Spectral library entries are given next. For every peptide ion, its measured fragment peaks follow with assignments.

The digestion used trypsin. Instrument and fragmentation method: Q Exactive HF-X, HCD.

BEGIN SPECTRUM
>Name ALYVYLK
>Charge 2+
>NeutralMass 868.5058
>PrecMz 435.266
ProductMz | intensity | label
104.054 | 42 | 
120.082 | 495 | 
129.104 | 147 | y1-H2O
130.088 | 81 | y1-NH3
136.077 | 369 | immonium Y
143.119 | 81 | 
147.115 | 204 | y1
155.120 | 285 | 
157.135 | 999 | a2
165.104 | 130 | 
169.135 | 43 | 
175.121 | 64 | 
183.152 | 50 | 
185.131 | 252 | b2
197.131 | 38 | 
203.124 | 368 | 
211.146 | 62 | 
231.118 | 73 | 
235.147 | 119 | int(YV-CO)
249.162 | 86 | int(LY-CO)
259.112 | 39 | 
260.200 | 211 | y2
263.142 | 249 | int(YV)
276.138 | 102 | 
277.158 | 48 | int(LY)
281.177 | 153 | 
288.207 | 265 | 
337.167 | 45 | 
351.206 | 162 | 
403.234 | 52 | 
423.266 | 290 | y3
426.207 | 240 | int(YVY)
516.320 | 189 | 
522.335 | 179 | y4
561.346 | 401 | 
610.297 | 46 | 
627.351 | 69 | 
644.378 | 53 | 
685.400 | 591 | y5
798.487 | 50 | y6
END SPECTRUM
Confidence in the match: 99%

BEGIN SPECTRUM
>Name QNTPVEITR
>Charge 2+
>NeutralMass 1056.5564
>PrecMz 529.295
ProductMz | intensity | label
120.083 | 124 | 
129.104 | 308 | 
136.078 | 574 | 
147.115 | 124 | 
159.115 | 668 | 
175.121 | 137 | y1
181.099 | 252 | 
187.110 | 189 | 
203.105 | 236 | 
204.137 | 471 | 
225.101 | 163 | b2-H2O
226.085 | 146 | b2-NH3
231.100 | 153 | 
243.111 | 167 | b2
267.119 | 703 | 
276.170 | 605 | y2
284.146 | 699 | 
292.132 | 110 | 
319.165 | 202 | 
326.145 | 98 | 
357.715 | 350 | y6^2+
380.206 | 264 | 
389.259 | 157 | y3
390.204 | 330 | 
397.232 | 961 | 
425.227 | 261 | 
501.235 | 117 | 
511.281 | 114 | 
511.777 | 203 | 
518.300 | 318 | y4
519.244 | 340 | 
520.289 | 470 | p-H2O^2+
617.370 | 167 | y5
632.333 | 999 | 
714.423 | 820 | y6
745.419 | 272 | 
765.405 | 174 | 
815.473 | 237 | y7
827.439 | 169 | 
870.375 | 186 | 
END SPECTRUM
Confidence in the match: 99%